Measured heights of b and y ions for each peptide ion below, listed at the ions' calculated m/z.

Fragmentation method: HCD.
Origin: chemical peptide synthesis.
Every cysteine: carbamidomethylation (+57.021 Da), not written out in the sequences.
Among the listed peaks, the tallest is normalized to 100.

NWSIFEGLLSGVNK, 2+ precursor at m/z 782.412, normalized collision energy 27
'147.1128' '2' = y1, '261.1557' '15' = y2, '301.1295' '79' = b2,
'360.2242' '3' = y3, '388.1616' '20' = b3, '417.2456' '15' = y4,
'501.2456' '4' = b4, '504.2776' '26' = y5, '532.2928' '2' = y10++,
'617.3617' '18' = y6, '648.3140' '3' = b5, '725.3904' '3' = y13++,
'777.3566' '3' = b6, '787.4672' '45' = y8, '834.3781' '1' = b7,
'916.5098' '33' = y9, '947.4622' '3' = b8, '1060.5463' '2' = b9,
'1063.5782' '100' = y10, '1147.5782' '1' = b10, '1176.6624' '38' = y11,
'1263.6943' '99' = y12, '1303.6681' '1' = b12

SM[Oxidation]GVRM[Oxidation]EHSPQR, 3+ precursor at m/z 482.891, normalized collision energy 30
'175.1190' '25' = y1, '235.0747' '17' = b2, '244.1348' '4' = y4++,
'312.6642' '11' = y5++, '400.2303' '95' = y3, '480.7049' '16' = b8++,
'487.2623' '76' = y4, '524.2209' '17' = b9++, '528.7538' '5' = y8++,
'606.7988' '100' = y10++, '624.3212' '16' = y5, '823.3437' '4' = b7

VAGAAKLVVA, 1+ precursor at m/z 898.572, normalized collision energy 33
'171.1128' '5' = b2, '189.1234' '1' = y2, '228.1343' '14' = b3,
'299.1714' '31' = b4, '370.2085' '40' = b5, '498.3035' '31' = b6,
'529.3708' '10' = y5, '600.4079' '2' = y6, '611.3875' '100' = b7,
'710.4559' '64' = b8, '809.5244' '16' = b9

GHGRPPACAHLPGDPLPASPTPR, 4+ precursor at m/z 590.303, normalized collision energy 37
'175.1190' '4' = y1, '195.0876' '7' = b2, '235.6397' '2' = y4++,
'272.1717' '5' = y2, '279.1557' '1' = y5++, '347.8314' '2' = b10+++,
'363.2007' '24' = y7++, '373.2194' '2' = y3, '408.2102' '7' = b4,
'417.1954' '1' = b8++, '436.8841' '1' = b13+++, '452.7140' '5' = b9++,
'470.2722' '24' = y4, '475.2264' '28' = b14+++, '507.5774' '1' = b15+++,
'521.2434' '63' = b10++, '557.3042' '33' = y5, '577.7855' '46' = b11++,
'626.3118' '2' = b12++, '628.3413' '29' = y6, '654.8226' '4' = b13++,
'673.3528' '1' = b7, '712.3360' '63' = b14++, '725.3940' '100' = y7,
'760.8624' '7' = b15++, '817.4044' '4' = b16++, '833.3835' '2' = b8,
'838.4781' '1' = y8, '904.4207' '12' = b9, '935.5309' '3' = y9,
'1041.4795' '6' = b10, '1154.5636' '12' = b11, '1423.6648' '1' = b14